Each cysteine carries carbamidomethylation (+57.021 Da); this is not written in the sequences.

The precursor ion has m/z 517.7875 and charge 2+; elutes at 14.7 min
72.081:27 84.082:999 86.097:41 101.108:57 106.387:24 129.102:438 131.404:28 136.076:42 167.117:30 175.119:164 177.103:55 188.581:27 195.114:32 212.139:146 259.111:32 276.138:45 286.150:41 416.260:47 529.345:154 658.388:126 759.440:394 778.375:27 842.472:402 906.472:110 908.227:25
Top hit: KM[Oxidation]TEIIQR (confidence 99%)
Modified residues: oxidation on M2
Monoisotopic mass: 1033.5590 Da
Mass error: +1.4 ppm
Share of listed intensity explained: 79%
From protein: Small ribosomal subunit protein eS1 (RPS1, A0A8S8ZXF1)
Observed mass: 1033.560 Da
Order not shown by the fragments: I6-Q7
Annotation:
175.119	y1
416.260	y3
529.345	y4
658.388	y5
759.440	y6
906.472	y7
276.138	b2
286.150	y2-NH3
842.472	y7-CH4SO
212.139	b2-CH4SO
259.111	b2-NH3
101.108	a1
84.082	immonium K-NH3
86.097	immonium L/I

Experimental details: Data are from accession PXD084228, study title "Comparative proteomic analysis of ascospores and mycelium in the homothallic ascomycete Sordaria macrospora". The sample was prepared from Sordaria macrospora. Sample conditions: genotype: wild type; medium: SWG medium. For digestion, trypsin was used. The instrument was Q Exactive HF, and the fragmentation method was HCD.